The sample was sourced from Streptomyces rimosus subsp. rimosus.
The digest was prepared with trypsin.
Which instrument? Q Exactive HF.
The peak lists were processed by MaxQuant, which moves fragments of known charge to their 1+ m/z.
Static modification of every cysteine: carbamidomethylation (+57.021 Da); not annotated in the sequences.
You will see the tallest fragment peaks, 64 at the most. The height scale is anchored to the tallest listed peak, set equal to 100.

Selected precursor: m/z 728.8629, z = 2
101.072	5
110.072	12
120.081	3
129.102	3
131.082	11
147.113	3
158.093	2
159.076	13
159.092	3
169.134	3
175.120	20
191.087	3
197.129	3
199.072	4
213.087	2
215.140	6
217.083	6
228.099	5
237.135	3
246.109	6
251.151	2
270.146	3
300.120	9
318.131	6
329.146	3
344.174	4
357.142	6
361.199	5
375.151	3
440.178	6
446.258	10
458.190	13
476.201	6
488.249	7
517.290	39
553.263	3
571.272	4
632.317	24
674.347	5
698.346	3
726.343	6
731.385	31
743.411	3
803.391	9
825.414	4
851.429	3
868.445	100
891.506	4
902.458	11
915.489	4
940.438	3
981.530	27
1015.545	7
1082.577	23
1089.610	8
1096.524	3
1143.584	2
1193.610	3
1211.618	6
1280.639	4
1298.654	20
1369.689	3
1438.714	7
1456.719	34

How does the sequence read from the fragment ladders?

Converting the precursor at m/z 728.8629 (2+) to neutral mass gives 1455.711 Da.

y ions: C-terminus first, starting mass water plus a proton (19.018):
y1 175.120: +156.102 = R
y2 361.199: +186.079 = W
y ion 517.290: +156.091 = possibly R, or G + V
y ion 632.317: +115.027 = D
y ion 731.385: +99.068 = V
y ion 868.445: +137.060 = H
y ion 981.530: +113.085 = L/I
y ion 1082.577: +101.047 = T
y ion 1211.618: +129.041 = E
y ion 1298.654: +87.036 = S
y ion 1369.689: +71.035 = A
Subtracting the last y ion from MH+: 87.03 = S

We read the b series from the N-terminus, starting from a proton (1.007):
b2 159.076: +158.069 = possibly A + S, or G + T
b3 246.109: +87.033 = S
b4 375.151: +129.042 = E
b5 476.201: +101.050 = T
b7 726.343: +250.142 = possibly H + L/I
b8 825.414: +99.071 = V
b9 940.438: +115.024 = D
b ion 1096.524: +156.086 = possibly R, or G + V
What remains between the final b ion and the whole peptide (MH+, less water)? 342.18 = possibly R + W

That gives SASETLHVD[gap 156.086]WR; these steps do not settle the rest. Any L could be I.

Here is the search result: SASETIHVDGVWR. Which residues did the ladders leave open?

156.086 = GV (calculated 156.090)
Total: 1455.711 Da calculated, 1455.711 Da from the precursor.

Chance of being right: 99%
Peak assignments:
m/z 868.445: y7
m/z 517.290: y4
m/z 1456.719: p
m/z 731.385: y6
m/z 981.530: y8
m/z 632.317: y5
m/z 1082.577: y9
m/z 1298.654: y11
m/z 175.120: y1
m/z 159.076: b2
m/z 458.190: b5-H2O
m/z 110.072: immonium H
m/z 131.082: a2
m/z 300.120: internal SET-H2O
m/z 318.131: internal SET
m/z 726.343: b7
m/z 246.109: b3
m/z 476.201: b5
m/z 1211.618: y10
m/z 215.140: internal TI
m/z 217.083: internal SE
m/z 357.142: b4-H2O
m/z 361.199: y2
m/z 228.099: b3-H2O
m/z 344.174: y2-NH3
m/z 571.272: b6-H2O
m/z 1280.639: y11-H2O
m/z 199.072: internal SE-H2O
m/z 825.414: b8
m/z 159.092: immonium W
m/z 1193.610: y10-H2O
m/z 375.151: b4
m/z 197.129: internal TI-H2O
m/z 698.346: a7
m/z 237.135: internal HV
m/z 1096.524: b11
m/z 1369.689: y12
m/z 940.438: b9
m/z 251.151: internal IH
m/z 158.093: y1-NH3